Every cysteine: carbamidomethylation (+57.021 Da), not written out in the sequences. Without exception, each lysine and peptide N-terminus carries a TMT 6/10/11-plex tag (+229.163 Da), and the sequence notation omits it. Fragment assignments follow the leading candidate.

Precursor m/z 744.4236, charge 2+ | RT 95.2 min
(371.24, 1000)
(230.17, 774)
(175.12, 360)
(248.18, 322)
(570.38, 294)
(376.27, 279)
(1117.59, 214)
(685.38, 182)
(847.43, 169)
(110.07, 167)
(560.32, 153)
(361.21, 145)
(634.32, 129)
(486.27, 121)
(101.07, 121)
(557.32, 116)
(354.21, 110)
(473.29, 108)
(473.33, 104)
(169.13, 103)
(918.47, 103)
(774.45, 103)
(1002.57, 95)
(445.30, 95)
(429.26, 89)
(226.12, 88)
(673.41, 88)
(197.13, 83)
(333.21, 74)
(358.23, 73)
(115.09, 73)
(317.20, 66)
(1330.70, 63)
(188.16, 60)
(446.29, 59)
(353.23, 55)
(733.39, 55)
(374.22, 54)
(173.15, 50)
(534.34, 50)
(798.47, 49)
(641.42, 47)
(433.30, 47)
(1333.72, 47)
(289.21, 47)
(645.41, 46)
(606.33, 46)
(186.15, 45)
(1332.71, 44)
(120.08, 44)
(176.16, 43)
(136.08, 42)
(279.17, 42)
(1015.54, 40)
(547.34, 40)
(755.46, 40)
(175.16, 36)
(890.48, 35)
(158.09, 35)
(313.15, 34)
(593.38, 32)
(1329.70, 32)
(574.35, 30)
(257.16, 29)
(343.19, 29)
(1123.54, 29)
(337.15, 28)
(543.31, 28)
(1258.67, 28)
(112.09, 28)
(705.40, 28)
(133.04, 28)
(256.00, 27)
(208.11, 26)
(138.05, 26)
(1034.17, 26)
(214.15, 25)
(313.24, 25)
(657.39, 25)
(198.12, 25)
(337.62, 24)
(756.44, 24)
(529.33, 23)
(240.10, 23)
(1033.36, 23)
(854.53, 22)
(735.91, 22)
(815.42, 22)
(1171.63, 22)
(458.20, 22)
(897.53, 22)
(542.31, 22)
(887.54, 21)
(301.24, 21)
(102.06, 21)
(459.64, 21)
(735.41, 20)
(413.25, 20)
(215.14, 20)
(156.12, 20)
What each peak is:
376.27: y1 +K
473.33: y2 +P
570.38: y3 +P
641.42: y4 +A
755.46: y5 +N
854.53: y6 +V
361.21: b1 +M
634.32: b3 +LC
733.39: b4 +V
847.43: b5 +N
918.47: b6 +A
333.21: a1
606.33: a3
705.40: a4
890.48: a6
735.91: prec-NH3++
133.04: Imm-C(cam)
230.17: cleaved tag
Leading candidate: MLCVNAPPK (very likely)
Mods: only the fixed ones
Chemical formula: C60[13C]8H116N14[15N]2O16S2
Explained intensity: 29%
Cleavages seen: 7 of 8
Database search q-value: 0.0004
Protein: Protein FAM98A (Fam98a, Q3TJZ6)
Species: Mus musculus
Order not shown by the fragments: L2-C3
Probable second peptide in the scan: SGVSITIDDPVR [z=2] - y1 175.12, y3 371.24, b2 374.22, b3 473.29, y4 486.27, b4 560.32, b5 673.41, b6 774.45, y7 815.42, b7 887.54, b8 1002.57, y9 1015.54, b9 1117.59, y11 1171.63

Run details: Species of origin: Mus musculus. Conditions of this sample: material: primary lung fibroblasts; tmt channels: control, hypoosmotic, hyperosmotic, low temperature, high temperature (duplicates) mixed in one run. Proteins were digested with trypsin. The measurements used Q Exactive as the mass spectrometer and HCD for fragmentation.